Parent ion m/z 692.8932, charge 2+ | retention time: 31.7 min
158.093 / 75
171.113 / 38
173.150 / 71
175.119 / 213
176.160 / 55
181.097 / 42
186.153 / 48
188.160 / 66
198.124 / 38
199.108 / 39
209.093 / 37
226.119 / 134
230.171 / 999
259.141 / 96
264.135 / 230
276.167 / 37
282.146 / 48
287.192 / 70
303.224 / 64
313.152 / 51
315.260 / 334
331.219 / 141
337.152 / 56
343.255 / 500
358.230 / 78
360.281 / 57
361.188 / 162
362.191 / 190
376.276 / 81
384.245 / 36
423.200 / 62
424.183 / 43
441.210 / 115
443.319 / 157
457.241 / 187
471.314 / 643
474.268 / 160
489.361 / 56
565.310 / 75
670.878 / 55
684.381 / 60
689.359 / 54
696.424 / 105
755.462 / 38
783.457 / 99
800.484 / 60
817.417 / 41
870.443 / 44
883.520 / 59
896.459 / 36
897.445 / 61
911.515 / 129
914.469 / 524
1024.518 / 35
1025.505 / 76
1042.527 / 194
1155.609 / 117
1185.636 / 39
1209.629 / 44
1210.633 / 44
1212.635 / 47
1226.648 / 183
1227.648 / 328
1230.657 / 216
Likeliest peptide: [TMT6plex]-LQPQSQPTTR
Conf.: 99%
Share of listed intensity explained: 65%
Bonds covered: 8 of 9
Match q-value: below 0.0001
Protein's organism: Mus musculus
Measured neutral mass: 1383.772 Da
Residues whose order the peaks leave open: P7-T8
Fragment matches:
175.119  y1
276.167  y2
474.268  y4
689.359  y6
817.417  y7
914.469  y8
1042.527  y9
343.255  b1
471.314  b2
696.424  b4
783.457  b5
911.515  b6
158.093  y1-NH3
259.141  y2-NH3
457.241  y4-NH3
896.459  y8-H2O
897.445  y8-NH3
1024.518  y9-H2O
1025.505  y9-NH3
315.260  a1
443.319  a2
755.462  a5
883.520  a6
684.381  prec-NH3++
171.113  internal PT-CO
181.097  internal PT-H2O
198.124  internal QP-CO
199.108  internal PT
226.119  internal QP
313.152  internal PQS
441.210  internal QPQS
230.171  intact tag

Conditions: Sampled organism(s): Mus musculus. Experimental condition: material: spinal cord, Triton X-100 insoluble fraction; extract: 0.5% Triton X-100 insoluble fraction. Proteolytic enzyme: trypsin. MS instrument: Orbitrap Fusion Lumos.